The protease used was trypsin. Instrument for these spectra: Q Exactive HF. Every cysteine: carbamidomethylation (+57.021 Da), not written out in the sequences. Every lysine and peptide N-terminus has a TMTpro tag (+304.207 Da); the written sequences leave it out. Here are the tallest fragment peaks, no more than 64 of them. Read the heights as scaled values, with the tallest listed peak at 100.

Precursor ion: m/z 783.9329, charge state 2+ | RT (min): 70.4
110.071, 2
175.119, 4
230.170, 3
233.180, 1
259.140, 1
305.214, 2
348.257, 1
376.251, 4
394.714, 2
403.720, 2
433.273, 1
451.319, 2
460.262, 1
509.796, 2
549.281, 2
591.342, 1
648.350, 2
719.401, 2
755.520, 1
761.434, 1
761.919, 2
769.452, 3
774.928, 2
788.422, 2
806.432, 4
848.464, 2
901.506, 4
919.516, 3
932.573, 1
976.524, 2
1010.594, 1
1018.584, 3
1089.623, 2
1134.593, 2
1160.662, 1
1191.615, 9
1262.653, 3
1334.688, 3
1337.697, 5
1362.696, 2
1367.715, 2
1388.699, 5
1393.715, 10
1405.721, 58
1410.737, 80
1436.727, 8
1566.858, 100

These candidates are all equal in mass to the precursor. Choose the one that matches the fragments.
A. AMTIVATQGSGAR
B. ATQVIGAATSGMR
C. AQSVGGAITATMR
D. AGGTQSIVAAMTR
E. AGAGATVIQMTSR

Chosen: D (AGGTQSIVAAMTR).

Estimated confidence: 0.99
Peaks accounted for:
- y(1), 175.119
- y(2)-17, 259.140
- intact tag, 305.214
- a(1), 348.257
- b(1), 376.251
- b(2), 433.273
- y(5), 549.281
- b(4), 591.342
- y(6), 648.350
- b(5), 719.401
- y(7), 761.434
- precursor-18^2, 774.928
- b(6)-18, 788.422
- b(6), 806.432
- y(8), 848.464
- b(7)-18, 901.506
- b(7), 919.516
- y(9), 976.524
- b(8), 1018.584
- b(9), 1089.623
- y(11), 1134.593
- b(10), 1160.662
- y(12), 1191.615
- precursor, 1566.858